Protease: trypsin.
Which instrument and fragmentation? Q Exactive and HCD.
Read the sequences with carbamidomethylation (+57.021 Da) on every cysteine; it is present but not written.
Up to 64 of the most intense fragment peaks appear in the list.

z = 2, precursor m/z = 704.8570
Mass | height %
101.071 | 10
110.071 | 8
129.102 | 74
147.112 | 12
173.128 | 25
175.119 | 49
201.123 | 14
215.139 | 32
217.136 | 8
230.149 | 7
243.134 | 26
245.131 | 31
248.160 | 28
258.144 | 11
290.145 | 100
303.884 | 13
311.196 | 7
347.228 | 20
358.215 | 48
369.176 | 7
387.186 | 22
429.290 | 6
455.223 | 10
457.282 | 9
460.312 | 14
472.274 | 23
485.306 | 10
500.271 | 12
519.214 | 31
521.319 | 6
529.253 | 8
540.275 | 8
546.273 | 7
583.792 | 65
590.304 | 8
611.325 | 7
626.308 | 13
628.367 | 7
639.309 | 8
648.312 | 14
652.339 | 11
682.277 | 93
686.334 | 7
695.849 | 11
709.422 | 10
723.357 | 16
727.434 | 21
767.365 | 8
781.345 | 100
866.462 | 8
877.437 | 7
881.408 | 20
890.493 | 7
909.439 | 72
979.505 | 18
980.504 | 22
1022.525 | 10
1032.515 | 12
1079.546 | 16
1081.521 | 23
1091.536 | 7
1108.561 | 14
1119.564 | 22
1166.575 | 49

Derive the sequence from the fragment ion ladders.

Precursor record: m/z 704.8570 | charge 2+ | neutral mass 1407.699 Da.

y series from the C-terminal end, starting value H2O + H+ (19.018):
y1 175.119: +156.101 = R
y2 290.145: +115.026 = D
y? 519.214: +229.069 = a gap (could be D + N, in either order)
y? 682.277: +163.063 = Y
y? 781.345: +99.068 = V
y? 909.439: +128.094 = K
y? 1022.525: +113.086 = L/I
y? 1079.546: +57.021 = G
y? 1166.575: +87.029 = S
Whole peptide (MH+) minus the last y ion: 242.13 = a gap (could be E + L/I, or K + N, in either order)

For the b series, read from the N-terminus and start from a proton (1.007):
b2 243.134: +242.127 = a gap (could be E + L/I, or K + N, in either order)
b4 387.186: +144.052 = a gap (could be G + S, in either order)
b5 500.271: +113.085 = L/I
b6 628.367: +128.096 = K
b7 727.434: +99.067 = V
b8 890.493: +163.059 = Y
b? 1119.564: +229.071 = a gap (could be D + N, in either order)
Last b -> MH+ - H2O (whole peptide): 271.13 = a gap (could be D + R, in either order)

These singly charged ions give only part of the sequence: (242.127 Da)SGLKVY(229.071 Da)DR. Read L as L or I.

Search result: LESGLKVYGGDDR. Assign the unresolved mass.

Gap 242.127 -> LE (242.127)
Gap 229.071 -> GGD (229.070)
Total: 1407.699 Da calculated, 1407.699 Da from the precursor.

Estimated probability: 99%
Ions assigned:
y7	781.35
y2	290.15
y6	682.28
y8	909.44
y11^2+	583.79
y11	1166.58
y1	175.12
a2	215.14
y5	519.21
b2	243.13
a5	472.27
b4	387.19
b11	1119.56
b7	727.43
y10	1079.55
y12^2+	648.31
b5	500.27
SGL internal	258.14
parent-H2O^2+	695.85
y8^2+	455.22
y9	1022.53
b7-H2O	709.42
y10^2+	540.28
y12-H2O^2+	639.31
b8	890.49
b4-H2O	369.18
b6	628.37